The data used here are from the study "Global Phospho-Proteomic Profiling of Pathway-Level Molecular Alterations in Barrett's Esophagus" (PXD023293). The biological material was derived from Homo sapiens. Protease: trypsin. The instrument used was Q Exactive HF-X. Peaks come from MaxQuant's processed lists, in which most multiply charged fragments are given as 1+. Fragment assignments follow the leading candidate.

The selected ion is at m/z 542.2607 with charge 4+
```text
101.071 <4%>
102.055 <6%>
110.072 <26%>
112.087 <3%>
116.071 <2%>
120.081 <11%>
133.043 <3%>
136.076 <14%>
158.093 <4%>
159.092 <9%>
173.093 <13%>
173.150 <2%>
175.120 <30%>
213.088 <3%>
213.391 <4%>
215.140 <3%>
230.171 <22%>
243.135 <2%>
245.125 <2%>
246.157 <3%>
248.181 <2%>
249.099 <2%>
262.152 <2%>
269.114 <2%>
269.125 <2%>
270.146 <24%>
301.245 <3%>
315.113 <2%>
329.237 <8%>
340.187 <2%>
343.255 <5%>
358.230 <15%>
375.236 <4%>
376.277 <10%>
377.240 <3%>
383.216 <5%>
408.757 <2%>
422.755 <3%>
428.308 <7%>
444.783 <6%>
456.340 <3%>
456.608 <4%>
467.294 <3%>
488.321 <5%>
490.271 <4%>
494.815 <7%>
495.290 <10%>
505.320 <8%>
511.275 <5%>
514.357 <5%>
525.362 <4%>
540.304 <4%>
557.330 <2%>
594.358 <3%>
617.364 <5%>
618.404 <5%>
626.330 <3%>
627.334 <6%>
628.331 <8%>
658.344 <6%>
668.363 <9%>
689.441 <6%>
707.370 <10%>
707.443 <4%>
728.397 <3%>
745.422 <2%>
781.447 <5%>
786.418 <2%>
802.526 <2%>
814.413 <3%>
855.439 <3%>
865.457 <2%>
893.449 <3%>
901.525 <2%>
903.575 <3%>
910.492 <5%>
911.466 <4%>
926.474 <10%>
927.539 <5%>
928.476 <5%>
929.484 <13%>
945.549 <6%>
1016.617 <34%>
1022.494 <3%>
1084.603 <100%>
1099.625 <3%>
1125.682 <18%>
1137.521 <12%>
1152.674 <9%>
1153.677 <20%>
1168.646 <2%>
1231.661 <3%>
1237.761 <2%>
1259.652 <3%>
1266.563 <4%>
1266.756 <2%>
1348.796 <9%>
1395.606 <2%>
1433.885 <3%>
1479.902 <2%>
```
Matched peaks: y1 +R at 175.120, y2 +A at 246.157, y3 +H at 383.216, y4 +Q at 511.275, y5 +F at 658.344, b1 +(+229.16)-Q at 358.230, b2 +H at 495.290, b4 +PD at 707.370, b5 +W at 893.449, b6 +E at 1022.494, b7 +D at 1137.521, b8 +E at 1266.563, b9 +E at 1395.606, y1-17 at 158.093, a2 at 467.294, a5 at 865.457, Imm-Q at 101.071, Imm-E at 102.055, Imm-H at 110.072, Imm-R-17 at 112.087, Imm-F at 120.081, Imm-W at 159.092, whole tag at 230.171
Top candidate: (+229.16)-QHPDWEDEELFQHAR (prob. 99%)
Mods: a TMT 6/10/11-plex tag on the N-terminus
Monoisotopic mass: 2165.0129 Da
Share of listed intensity explained: 28%
Neutral mass: 2165.014 Da